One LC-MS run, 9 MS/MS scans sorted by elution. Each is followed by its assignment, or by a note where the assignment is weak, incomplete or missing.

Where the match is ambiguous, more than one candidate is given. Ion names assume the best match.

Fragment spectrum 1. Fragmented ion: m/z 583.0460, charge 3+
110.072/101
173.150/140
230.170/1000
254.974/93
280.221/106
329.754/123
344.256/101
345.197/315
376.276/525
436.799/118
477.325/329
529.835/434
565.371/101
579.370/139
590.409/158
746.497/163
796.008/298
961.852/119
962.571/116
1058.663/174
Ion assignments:
230.170: whole tag
376.276: y1
529.835: b6^2
477.325: y2
1058.663: b6
746.497: y5
590.409: y3
579.370: b7^2
436.799: b4^2
962.571: y7
Best candidate: [TMT6plex]-K[TMT6plex]VVSEGVLTK[TMT6plex]
P(correct): 0.99
Error: -3.5 ppm | Backbone bonds with an ion: 7 of 9 | Specificity: one end was not made by the enzyme

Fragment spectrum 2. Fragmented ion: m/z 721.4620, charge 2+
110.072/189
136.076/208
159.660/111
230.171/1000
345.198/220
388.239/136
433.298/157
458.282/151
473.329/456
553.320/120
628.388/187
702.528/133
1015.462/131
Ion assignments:
230.171: whole tag
473.329: y2
345.198: b1
628.388: b4
458.282: b2
Best candidate: [TMT6plex]-DIVAVQLPK[TMT6plex] selected as M+1
P(correct): 0.99
Backbone bonds with an ion: 4 of 8

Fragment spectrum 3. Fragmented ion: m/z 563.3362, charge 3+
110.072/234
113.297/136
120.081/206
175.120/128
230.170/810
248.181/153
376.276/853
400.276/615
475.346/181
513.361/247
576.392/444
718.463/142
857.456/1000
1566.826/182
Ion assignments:
857.456: b6
376.276: y1
230.170: whole tag
400.276: b2
576.392: y3
513.361: b3
475.346: y2
718.463: y5
Best candidate: [TMT6plex]-GILNDDLAATVK[TMT6plex]
P(correct): 0.99
Error: -3.2 ppm | Backbone bonds with an ion: 7 of 11 | Specificity: one end was not made by the enzyme

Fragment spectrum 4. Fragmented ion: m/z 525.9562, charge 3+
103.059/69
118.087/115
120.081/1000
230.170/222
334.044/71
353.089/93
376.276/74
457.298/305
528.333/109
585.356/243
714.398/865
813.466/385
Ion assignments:
120.081: imm(F)
714.398: b5
813.466: b6
457.298: b2
585.356: b4
230.170: whole tag
118.087: y1
528.333: b3
Best candidate: [TMT6plex]-LNAGEVVIGDGGFV
P(correct): 0.90
Error: -2.5 ppm | Backbone bonds with an ion: 6 of 13 | Specificity: one end was not made by the enzyme

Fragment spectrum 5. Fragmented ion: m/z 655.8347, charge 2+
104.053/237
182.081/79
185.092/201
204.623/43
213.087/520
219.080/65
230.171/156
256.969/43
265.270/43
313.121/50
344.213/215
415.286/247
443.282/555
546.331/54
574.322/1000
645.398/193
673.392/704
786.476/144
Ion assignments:
574.322: b3
673.392: b4
443.282: b2
213.087: internal PD
415.286: a2
104.053: imm(M)
344.213: b1
185.092: internal PD-CO
645.398: a4
230.171: whole tag
786.476: b5
182.081: y1
546.331: a3
313.121: y2
Best candidate: [TMT6plex]-NVMVIPDMY
P(correct): 0.99
Error: -4.9 ppm | Backbone bonds with an ion: 7 of 8 | Specificity: one end was not made by the enzyme

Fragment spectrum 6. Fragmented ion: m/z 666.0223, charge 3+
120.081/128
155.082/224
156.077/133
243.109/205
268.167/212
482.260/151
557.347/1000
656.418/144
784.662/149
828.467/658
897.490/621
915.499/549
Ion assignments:
557.347: b3
828.467: b6
897.490: b7-H2O
915.499: b7
155.082: internal PG
268.167: internal PGI
243.109: y2
482.260: internal PGIVD
656.418: b4
156.077: y1
Best candidate: [TMT6plex]-VLDVGDSLIMPGIVDSH
P(correct): 0.90
Error: -5.0 ppm | Backbone bonds with an ion: 6 of 16 | Specificity: one end was not made by the enzyme

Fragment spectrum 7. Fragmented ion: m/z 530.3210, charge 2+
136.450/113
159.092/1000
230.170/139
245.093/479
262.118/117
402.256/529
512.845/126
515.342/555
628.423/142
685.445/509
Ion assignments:
159.092: imm(W)
515.342: b3
402.256: b2
685.445: b5
628.423: b4
230.170: whole tag
262.118: y2
Best candidate: [TMT6plex]-TAILGLWG
P(correct): 0.99
Error: -5.0 ppm | Backbone bonds with an ion: 5 of 7 | Specificity: one end was not made by the enzyme

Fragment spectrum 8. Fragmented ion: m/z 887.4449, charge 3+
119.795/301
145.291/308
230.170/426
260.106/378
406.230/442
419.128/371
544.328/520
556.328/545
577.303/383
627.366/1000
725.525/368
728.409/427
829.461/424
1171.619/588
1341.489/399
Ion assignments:
627.366: b5
1171.619: b10
556.328: b4
728.409: b6
230.170: whole tag
829.461: b7
260.106: internal MQ
Best candidate: [TMT6plex]-TGPAATTLNDVMQAESIIADNEVA
P(correct): 0.60

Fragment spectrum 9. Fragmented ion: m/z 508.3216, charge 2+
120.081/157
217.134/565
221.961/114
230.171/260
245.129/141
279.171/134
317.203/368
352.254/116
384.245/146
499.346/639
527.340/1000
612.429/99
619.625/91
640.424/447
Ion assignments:
527.340: b3
499.346: a3
217.134: internal PF-CO
640.424: b4
317.203: b1
230.171: whole tag
120.081: imm(F)
245.129: internal PF
279.171: y2
612.429: a4
Best candidate: [TMT6plex]-SPILPFI
P(correct): 0.90
Error: -3.0 ppm | Backbone bonds with an ion: 4 of 6 | Specificity: one end was not made by the enzyme

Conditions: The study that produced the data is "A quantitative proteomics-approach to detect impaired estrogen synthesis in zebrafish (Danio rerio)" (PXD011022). The material is from Danio rerio. Peptides were generated by digestion with trypsin. Instrument of acquisition: Q Exactive.